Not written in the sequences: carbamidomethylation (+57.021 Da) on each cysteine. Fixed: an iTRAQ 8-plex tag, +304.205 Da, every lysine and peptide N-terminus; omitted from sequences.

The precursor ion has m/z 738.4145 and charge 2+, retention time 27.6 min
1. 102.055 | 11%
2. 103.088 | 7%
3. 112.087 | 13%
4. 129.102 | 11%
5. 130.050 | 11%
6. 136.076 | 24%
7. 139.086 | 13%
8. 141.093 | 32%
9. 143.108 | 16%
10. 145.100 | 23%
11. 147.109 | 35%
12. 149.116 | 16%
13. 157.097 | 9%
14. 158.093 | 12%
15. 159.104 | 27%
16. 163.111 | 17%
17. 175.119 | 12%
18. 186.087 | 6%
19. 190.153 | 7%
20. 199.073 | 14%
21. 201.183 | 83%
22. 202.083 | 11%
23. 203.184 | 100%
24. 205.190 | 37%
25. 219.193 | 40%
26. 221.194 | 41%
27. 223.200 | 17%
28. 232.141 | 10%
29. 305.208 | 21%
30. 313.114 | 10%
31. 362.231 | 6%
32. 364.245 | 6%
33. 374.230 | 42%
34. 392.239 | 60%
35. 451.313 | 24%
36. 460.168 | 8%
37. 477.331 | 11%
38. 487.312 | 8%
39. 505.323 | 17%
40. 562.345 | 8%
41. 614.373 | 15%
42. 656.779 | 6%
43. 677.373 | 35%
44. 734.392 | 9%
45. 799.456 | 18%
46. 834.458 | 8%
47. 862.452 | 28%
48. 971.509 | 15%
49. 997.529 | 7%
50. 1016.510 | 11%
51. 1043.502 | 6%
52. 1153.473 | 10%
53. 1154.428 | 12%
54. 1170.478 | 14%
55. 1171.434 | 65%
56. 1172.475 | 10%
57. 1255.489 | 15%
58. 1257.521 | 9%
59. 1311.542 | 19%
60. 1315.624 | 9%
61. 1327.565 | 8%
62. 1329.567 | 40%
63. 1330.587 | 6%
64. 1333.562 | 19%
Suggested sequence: SIGDGQYK (secure, 99%)
Molecular formula: C51[13C]14H106N16[15N]2O20 | Bonds covered: 7 of 7 | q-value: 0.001 | Measured neutral mass: 1474.814 Da
Marked peaks: {"y1+": 451.313, "y2+": 614.373, "y4+": 799.456, "y6+": 971.509, "b1+": 392.239, "b2+": 505.323, "b3+": 562.345, "b4+": 677.373, "b5+": 734.392, "b6+": 862.452, "b2-H2O+": 487.312, "a1+": 364.245, "a2+": 477.331, "a6+": 834.458, "immonium Y": 136.076, "tag ion": 305.208}

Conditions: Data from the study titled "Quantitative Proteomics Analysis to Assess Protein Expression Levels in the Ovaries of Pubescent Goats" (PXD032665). Species: Capra hircus. The protein sample was treated with trypsin for digestion. Spectrometer: Q Exactive HF.